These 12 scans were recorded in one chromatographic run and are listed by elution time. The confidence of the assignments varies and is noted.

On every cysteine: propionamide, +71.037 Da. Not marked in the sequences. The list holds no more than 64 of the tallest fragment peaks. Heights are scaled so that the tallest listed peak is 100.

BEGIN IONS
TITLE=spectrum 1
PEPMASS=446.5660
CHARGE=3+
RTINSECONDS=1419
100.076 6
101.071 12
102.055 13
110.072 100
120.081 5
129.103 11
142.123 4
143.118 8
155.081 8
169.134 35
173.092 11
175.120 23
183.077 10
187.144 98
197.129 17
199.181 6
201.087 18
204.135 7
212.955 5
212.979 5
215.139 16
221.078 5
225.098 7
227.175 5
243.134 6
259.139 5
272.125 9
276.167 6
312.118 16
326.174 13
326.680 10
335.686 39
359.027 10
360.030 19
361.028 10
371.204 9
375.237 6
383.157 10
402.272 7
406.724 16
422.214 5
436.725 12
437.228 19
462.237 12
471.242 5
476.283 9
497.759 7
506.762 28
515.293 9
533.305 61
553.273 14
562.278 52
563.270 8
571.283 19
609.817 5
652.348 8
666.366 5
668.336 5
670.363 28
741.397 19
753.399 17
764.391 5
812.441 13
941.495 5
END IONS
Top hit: TIE[Dehydrated]AEAAHGTVTR
ID confidence: more likely than not, 75%
Not ruled out: TIEAE[Dehydrated]AAHGTVTR - less likely, 5%; T[Dehydrated]IEAEAAHGTVTR - less likely, 5%
Fragment ions, taking the likeliest candidate: imm. E at 102.06, imm. H at 110.07, E[Dehydrated]A-CO internal at 155.08, AE-CO internal at 173.09, y1 at 175.12, E[Dehydrated]A internal at 183.08, a2 at 187.14, b2-H2O at 197.13, AE internal at 201.09, b2 at 215.14, y2-NH3 at 259.14, AEA internal at 272.13, y2 at 276.17, E[Dehydrated]AE internal at 312.12, b3 at 326.17, y6-H2O(2+) at 326.68, y6(2+) at 335.69, y7(2+) at 371.20, y3 at 375.24, E[Dehydrated]AEA internal at 383.16, y8(2+) at 406.72, y9-H2O(2+) at 462.24, y9(2+) at 471.24, y4 at 476.28, y10-H2O(2+) at 497.76, y10(2+) at 506.76, y5-H2O at 515.29, y5 at 533.31, y11-H2O(2+) at 553.27, y11(2+) at 562.28, y12-H2O(2+) at 609.82, y6-H2O at 652.35, y6 at 670.36, y7 at 741.40, y8 at 812.44

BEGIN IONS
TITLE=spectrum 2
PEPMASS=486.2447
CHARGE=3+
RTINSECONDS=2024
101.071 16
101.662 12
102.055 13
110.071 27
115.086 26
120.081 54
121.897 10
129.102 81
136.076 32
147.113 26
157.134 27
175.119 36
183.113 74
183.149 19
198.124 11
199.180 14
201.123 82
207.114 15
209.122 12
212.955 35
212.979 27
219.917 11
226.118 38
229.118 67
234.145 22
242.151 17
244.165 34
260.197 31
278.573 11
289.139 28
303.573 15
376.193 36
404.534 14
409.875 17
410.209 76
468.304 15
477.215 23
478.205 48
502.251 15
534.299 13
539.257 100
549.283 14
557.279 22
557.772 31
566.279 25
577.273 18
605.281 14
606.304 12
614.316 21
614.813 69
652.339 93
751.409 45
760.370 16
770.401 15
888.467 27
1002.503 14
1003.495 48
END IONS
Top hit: LDPQN[Deamidated]HVLYSNR
ID confidence: almost certain, 98%
Fragment ions: imm. Q at 101.07, imm. H at 110.07, imm. Y at 136.08, y1 at 175.12, PQ-CO internal at 198.12, a2 at 201.12, PQ internal at 226.12, b2 at 229.12, y3 at 376.19, y10(3+) at 410.21, PQN[Deamidated]H internal at 478.21, y8(2+) at 502.25, y4 at 539.26, y9-H2O(2+) at 557.28, y9-NH3(2+) at 557.77, y9(2+) at 566.28, PQN[Deamidated]HV internal at 577.27, y10(2+) at 614.81, y5 at 652.34, y6 at 751.41, y7 at 888.47, y8 at 1003.50

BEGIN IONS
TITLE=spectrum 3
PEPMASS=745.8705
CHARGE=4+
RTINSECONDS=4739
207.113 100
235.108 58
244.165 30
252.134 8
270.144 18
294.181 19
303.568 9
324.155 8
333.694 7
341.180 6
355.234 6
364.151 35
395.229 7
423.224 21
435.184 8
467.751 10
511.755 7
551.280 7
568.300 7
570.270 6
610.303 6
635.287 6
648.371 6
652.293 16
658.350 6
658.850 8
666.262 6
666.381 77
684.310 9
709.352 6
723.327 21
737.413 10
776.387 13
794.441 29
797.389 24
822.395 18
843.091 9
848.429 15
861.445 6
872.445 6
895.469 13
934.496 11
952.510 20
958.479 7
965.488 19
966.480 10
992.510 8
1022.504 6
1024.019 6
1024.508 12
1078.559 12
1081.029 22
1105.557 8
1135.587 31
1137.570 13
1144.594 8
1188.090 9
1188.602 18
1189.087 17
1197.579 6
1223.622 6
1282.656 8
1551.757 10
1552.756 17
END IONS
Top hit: SFEAPATINSASLHPEKEFVVAGGEDFK picked at isotope +3
ID confidence: almost certain, 99%
Fragment ions: a2 at 207.11, b2 at 235.11, PAT-H2O internal at 252.13, PAT internal at 270.14, y2 at 294.18, APAT internal at 341.18, b3 at 364.15, b4 at 435.18, y6 at 652.29, y7 at 723.33, y14(2+) at 776.39, y8 at 822.40, y24(3+) at 848.43, y19(2+) at 1024.02, y20(2+) at 1081.03, y21(2+) at 1137.57, y22(2+) at 1188.09, y22(2+) isotope at 1188.60, y11 at 1197.58, y23(2+) at 1223.62, y14 at 1551.76, y14 isotope at 1552.76

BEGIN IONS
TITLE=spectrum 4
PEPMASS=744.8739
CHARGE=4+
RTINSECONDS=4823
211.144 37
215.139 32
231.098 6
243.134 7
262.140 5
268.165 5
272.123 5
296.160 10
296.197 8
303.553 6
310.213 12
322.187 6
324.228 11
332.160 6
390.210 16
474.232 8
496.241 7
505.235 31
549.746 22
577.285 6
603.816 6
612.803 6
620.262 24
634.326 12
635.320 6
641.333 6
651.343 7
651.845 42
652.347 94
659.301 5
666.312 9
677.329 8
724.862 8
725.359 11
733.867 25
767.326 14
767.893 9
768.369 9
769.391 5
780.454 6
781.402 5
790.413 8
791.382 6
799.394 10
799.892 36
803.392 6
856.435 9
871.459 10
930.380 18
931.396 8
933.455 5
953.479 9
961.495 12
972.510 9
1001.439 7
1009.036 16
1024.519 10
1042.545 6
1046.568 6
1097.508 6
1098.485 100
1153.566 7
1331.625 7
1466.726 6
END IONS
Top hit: EIAEAYLGHPVTNAVITVPAYFN[Deamidated]DSQR
ID confidence: highly likely, 90%
Fragment ions: a2 at 215.14, b2 at 243.13, VPA internal at 268.17, AEA internal at 272.12, b3-H2O at 296.16, PAY internal at 332.16, y3 at 390.21, b5-H2O at 496.24, y4 at 505.24, y9(2+) at 549.75, y5 at 620.26, b12(2+) at 641.33, b6-H2O at 659.30, b14-H2O(2+) at 724.86, b14-NH3(2+) at 725.36, b14(2+) at 733.87, y6 at 767.33, y8 at 1001.44, y9 at 1098.49, b14 at 1466.73

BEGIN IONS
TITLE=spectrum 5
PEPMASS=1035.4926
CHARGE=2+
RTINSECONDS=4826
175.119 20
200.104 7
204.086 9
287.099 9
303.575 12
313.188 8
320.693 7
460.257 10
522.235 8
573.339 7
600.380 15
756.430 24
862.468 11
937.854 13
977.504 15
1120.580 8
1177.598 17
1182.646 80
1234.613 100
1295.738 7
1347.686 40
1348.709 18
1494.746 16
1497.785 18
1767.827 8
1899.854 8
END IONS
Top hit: STNGDTFLGGE[Methyl]DFDQALLR
ID confidence: highly likely, 85%
Fragment ions: y1 at 175.12, QA internal at 200.10, NGD internal at 287.10, QAL internal at 313.19, y5 at 600.38, y7 at 862.47, y8 at 977.50, y9 at 1120.58, y10 at 1177.60, y11 at 1234.61, y12 at 1347.69, y13 at 1494.75, y16 at 1767.83

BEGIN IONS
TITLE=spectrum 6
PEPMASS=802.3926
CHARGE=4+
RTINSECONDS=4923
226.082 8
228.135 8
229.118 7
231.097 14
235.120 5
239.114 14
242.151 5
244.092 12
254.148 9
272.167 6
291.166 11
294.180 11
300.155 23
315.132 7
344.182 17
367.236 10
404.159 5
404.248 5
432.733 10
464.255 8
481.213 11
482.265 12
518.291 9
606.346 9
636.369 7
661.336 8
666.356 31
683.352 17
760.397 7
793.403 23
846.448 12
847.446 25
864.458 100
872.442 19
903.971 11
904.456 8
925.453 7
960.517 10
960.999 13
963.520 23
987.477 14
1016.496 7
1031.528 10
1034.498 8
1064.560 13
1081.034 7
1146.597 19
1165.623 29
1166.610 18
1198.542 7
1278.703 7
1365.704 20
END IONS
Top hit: EGLLSMANAGSNTN[Deamidated]GSQFFITTVPTPHLDGK picked at isotope +1
ID confidence: about even, 40%
Not ruled out: EGLLSMAN[Deamidated]AGSNTNGSQFFITTVPTPHLDGK picked at isotope +1 - less likely, 10%; EGLLSMANAGSN[Deamidated]TNGSQFFITTVPTPHLDGK picked at isotope +1 - less likely, 10%
Fragment ions, taking the likeliest candidate: b3 at 300.16, SMAN internal at 404.16, y8(2+) at 432.73, y9(2+) at 482.27, y6 at 666.36, y8-H2O at 846.45, y8-H2O isotope at 847.45, y8 at 864.46, y9 at 963.52, y10 at 1064.56, y11 at 1165.62, y12 at 1278.70

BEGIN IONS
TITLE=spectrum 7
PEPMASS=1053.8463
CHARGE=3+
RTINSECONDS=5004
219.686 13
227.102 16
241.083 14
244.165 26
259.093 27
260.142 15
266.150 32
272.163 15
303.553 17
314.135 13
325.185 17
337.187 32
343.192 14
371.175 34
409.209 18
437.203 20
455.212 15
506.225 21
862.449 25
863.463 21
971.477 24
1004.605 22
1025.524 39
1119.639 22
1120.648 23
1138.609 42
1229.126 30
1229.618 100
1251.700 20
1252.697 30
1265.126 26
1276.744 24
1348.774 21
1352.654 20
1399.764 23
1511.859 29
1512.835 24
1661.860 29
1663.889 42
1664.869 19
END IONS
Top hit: EEPVCAPESMGSEDILFLLYTSGSTGKPK picked at isotope +3
ID confidence: highly likely, 90%
Fragment ions: b2-H2O at 241.08, y2 at 244.17, b2 at 259.09, PES internal at 314.14, PVC internal at 371.18, b4-H2O at 437.20, b4 at 455.21, y9 at 862.45, y10 at 1025.52, y11 at 1138.61, y23(2+) at 1229.13, y23(2+) isotope at 1229.62, y12 at 1251.70, y12 isotope at 1252.70, y14 at 1511.86

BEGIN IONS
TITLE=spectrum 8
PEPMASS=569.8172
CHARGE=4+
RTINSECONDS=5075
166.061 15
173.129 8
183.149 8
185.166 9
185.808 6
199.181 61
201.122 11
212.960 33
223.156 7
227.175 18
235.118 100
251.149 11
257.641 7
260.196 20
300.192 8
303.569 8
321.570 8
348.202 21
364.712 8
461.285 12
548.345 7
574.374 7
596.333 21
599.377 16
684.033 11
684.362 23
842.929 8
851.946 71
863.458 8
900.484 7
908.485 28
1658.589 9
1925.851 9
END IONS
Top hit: ILPHLPGLEDLGVEATPLELK, carrying a sodium ion in place of a proton (+21.982 Da) at an undetermined site
ID confidence: about even, 40%
Fragment ions: a2 at 199.18, HL-CO internal at 223.16, b2 at 227.18, PH internal at 235.12, HL internal at 251.15, y2 at 260.20, y5(2+) at 300.19, LPH internal at 348.20, b4 at 461.29, b5 at 574.37, y11(2+) at 596.33, y5 at 599.38, y19(3+) at 684.03, y19(3+) isotope at 684.36, y16-H2O(2+) at 842.93, y16(2+) at 851.95, y17(2+) at 908.49

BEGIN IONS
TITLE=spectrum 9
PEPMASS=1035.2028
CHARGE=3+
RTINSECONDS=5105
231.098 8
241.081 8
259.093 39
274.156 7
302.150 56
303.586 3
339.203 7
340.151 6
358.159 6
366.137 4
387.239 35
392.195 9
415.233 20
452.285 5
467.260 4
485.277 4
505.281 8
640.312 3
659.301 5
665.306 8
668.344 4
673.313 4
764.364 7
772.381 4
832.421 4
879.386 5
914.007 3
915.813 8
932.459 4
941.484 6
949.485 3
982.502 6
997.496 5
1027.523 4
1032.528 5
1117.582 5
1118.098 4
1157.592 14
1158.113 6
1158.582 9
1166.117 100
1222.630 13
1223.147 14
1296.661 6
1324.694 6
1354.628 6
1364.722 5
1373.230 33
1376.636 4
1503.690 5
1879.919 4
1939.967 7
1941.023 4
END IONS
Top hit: EEVPGFIPGLAILQVGNRDDSNLYINMK picked at isotope +1
ID confidence: highly likely, 90%
Fragment ions: a2 at 231.10, b2-H2O at 241.08, b2 at 259.09, PGF internal at 302.15, PGLA internal at 339.20, b3-H2O at 340.15, b3 at 358.16, y3 at 392.20, PGFI internal at 415.23, PGLAI internal at 452.29, y4 at 505.28, b6 at 659.30, y5 at 668.34, b7 at 772.38, y25(3+) at 915.81, y8 at 982.50, y18(2+) at 1032.53, y20(2+) at 1117.58, y21-NH3(2+) at 1157.59, y21(2+) at 1166.12, y22(2+) at 1222.63, y24(2+) at 1324.69, y25-NH3(2+) at 1364.72, y25(2+) at 1373.23, y16 at 1879.92

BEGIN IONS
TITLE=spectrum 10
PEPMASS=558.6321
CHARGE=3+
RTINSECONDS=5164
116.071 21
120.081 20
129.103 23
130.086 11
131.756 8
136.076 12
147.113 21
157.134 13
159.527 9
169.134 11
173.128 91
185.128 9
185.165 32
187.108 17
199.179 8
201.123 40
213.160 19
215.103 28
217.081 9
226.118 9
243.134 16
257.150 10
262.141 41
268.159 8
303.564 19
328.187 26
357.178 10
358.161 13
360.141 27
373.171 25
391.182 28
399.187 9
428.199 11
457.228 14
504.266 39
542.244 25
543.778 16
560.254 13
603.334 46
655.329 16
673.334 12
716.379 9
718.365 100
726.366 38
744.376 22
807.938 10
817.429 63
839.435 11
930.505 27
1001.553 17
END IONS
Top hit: none found

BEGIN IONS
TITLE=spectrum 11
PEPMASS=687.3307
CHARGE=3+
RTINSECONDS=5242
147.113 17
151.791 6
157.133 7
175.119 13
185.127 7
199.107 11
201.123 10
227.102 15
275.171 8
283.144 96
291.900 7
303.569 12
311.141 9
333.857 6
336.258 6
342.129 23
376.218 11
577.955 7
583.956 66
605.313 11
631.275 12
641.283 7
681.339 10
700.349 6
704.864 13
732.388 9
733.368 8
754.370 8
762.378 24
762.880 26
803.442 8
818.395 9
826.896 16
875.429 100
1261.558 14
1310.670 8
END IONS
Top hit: FYPEDVAEELIQDITQK + a sodium ion in place of a proton (+21.982 Da) (site open)
ID confidence: highly likely, 90%
Fragment ions: y1 at 147.11, PE-CO internal at 199.11, PE internal at 227.10, y2 at 275.17, a2 at 283.14, b2 at 311.14, PED internal at 342.13, y3 at 376.22, y15(3+) at 583.96, parent-H2O(3+) at 681.34, y12(2+) at 704.86, y6 at 732.39, y13(2+) at 762.38, y13(2+) isotope at 762.88, y14-NH3(2+) at 818.40, y14(2+) at 826.90, y15(2+) at 875.43

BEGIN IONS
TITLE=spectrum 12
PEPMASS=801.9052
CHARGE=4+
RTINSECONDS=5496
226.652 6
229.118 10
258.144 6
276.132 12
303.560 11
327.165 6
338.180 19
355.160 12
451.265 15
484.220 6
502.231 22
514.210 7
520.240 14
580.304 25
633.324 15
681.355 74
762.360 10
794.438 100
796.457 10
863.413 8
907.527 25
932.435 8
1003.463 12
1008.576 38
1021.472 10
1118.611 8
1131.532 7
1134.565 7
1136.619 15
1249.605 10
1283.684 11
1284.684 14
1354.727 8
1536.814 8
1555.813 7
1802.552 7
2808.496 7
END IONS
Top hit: N[Deamidated]GLSFIETSALDSTNVEAAFQTILTEIYR
ID confidence: almost certain, 98%
Fragment ions: LD internal at 229.12, a3 at 258.14, FQ internal at 276.13, y2 at 338.18, b4-H2O at 355.16, y3 at 451.27, b5-H2O at 502.23, b5 at 520.24, y4 at 580.30, b6 at 633.32, y5 at 681.36, b7 at 762.36, y6 at 794.44, b8 at 863.41, y7 at 907.53, b9-H2O at 932.44, b10-H2O at 1003.46, y8 at 1008.58, b10 at 1021.47, y9-H2O at 1118.61, b11 at 1134.57, y9 at 1136.62, b12 at 1249.61, y10 at 1283.68, y10 isotope at 1284.68, y11 at 1354.73, y13-H2O at 1536.81

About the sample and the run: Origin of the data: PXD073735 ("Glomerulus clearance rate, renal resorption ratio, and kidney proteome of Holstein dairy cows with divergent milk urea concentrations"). Derived from Bos taurus. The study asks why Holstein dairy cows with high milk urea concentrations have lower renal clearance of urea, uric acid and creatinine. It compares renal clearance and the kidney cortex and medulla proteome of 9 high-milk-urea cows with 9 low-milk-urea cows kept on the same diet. The sample: strain: German Holstein; material: kidney cortex and medulla; medium: total mixed ration, 15% crude protein. Protease used: trypsin. Source instrument: Q Exactive HF.